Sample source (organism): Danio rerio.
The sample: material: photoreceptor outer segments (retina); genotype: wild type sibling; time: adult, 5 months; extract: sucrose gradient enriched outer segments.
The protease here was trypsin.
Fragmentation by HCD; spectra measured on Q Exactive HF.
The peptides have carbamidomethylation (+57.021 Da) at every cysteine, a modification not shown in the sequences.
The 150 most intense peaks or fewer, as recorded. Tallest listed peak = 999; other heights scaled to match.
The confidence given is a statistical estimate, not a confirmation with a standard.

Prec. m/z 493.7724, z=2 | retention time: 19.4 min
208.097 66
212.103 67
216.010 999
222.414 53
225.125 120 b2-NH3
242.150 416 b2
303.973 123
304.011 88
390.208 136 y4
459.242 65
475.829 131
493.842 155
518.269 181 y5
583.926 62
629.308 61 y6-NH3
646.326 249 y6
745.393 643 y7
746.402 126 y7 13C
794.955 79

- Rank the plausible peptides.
  LQVQQGTGR (0.99)

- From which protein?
  Dihydropyrimidinase-related protein 1 (crmp1, A0A8M2B701), residues 561 to 569.

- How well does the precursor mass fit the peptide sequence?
  The theoretical m/z is 493.7725, which gives an error of -0.2 ppm.